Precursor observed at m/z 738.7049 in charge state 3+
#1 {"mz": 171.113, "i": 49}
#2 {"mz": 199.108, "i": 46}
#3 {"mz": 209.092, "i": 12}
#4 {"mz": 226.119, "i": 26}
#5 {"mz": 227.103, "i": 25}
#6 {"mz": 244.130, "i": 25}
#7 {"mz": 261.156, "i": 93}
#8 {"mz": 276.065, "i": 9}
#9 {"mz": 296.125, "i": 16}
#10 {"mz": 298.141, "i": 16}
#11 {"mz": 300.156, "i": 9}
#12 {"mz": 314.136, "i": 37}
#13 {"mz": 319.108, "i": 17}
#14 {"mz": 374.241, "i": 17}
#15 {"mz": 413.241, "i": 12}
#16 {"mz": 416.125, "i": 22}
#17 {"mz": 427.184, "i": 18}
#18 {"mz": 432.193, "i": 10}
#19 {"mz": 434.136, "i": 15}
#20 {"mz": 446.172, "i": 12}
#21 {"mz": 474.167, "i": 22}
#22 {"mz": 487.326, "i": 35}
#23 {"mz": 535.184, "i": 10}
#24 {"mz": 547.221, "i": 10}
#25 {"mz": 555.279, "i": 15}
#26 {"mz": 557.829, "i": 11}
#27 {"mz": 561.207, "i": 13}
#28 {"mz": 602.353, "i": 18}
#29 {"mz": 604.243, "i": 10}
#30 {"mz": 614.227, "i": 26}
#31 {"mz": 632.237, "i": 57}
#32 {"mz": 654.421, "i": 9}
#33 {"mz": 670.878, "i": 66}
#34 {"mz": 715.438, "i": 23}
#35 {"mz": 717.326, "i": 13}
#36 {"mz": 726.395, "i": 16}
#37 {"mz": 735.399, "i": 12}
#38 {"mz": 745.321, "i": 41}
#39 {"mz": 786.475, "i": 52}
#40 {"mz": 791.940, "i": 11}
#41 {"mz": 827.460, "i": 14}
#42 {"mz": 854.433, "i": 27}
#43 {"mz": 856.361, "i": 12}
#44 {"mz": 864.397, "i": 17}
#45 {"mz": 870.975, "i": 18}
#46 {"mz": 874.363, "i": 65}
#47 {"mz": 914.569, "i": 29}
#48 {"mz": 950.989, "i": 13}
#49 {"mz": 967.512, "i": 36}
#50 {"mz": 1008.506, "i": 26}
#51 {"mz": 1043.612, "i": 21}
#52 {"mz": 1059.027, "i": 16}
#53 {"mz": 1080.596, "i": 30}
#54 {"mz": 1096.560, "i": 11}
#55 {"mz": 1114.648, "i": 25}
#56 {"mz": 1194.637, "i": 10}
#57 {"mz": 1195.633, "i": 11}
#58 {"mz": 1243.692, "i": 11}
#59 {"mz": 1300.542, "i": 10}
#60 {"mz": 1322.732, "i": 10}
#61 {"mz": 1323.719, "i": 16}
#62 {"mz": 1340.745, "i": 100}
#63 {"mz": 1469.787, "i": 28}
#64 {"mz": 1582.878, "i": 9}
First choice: PTDC(+57.02)SAIEPEAEKALDLINK (confident, 99%)
Modified residues: carbamidomethylation on C4
Monoisotopic mass: 2213.0886 Da
Precursor mass error: +1.9 ppm
Share of listed intensity explained: 86%
Peak identities:
mz,ion
1340.75,y12
261.16,y2
670.88,y12^2+
874.36,b8
632.24,b6
786.48,y7
171.11,a2
199.11,b2
745.32,b7
314.14,b3
487.33,y4
914.57,y8
1469.79,y13
614.23,b6-H2O
1008.51,y18^2+
227.10,internal EP
1114.65,y10
244.13,y2-NH3
715.44,y6
474.17,b4
1043.61,y9
602.35,y5
427.18,internal EPEA
870.98,y16^2+
864.40,b16^2+
319.11,internal C(+57.02)SA
374.24,y3
298.14,internal PEA
726.40,y13-H2O^2+
296.13,b3-H2O
1323.72,y12-NH3
1059.03,y19^2+
434.14,internal DC(+57.02)SA
555.28,internal PEAEK
827.46,y15^2+
717.33,a7
950.99,y17^2+
446.17,a4
413.24,internal ALDL
856.36,b8-H2O
209.09,internal EP-H2O
735.40,y13^2+
791.94,y14^2+
557.83,y10^2+
1243.69,y11
432.19,internal C(+57.02)SAI
604.24,a6
1322.73,y12-H2O
1300.54,b12
276.07,internal DC(+57.02)
300.16,internal ALD
1582.88,y14

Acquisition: Sample origin: Macaca mulatta. Peptides were produced with trypsin as the protease. Which instrument and fragmentation? Orbitrap Fusion Lumos and HCD.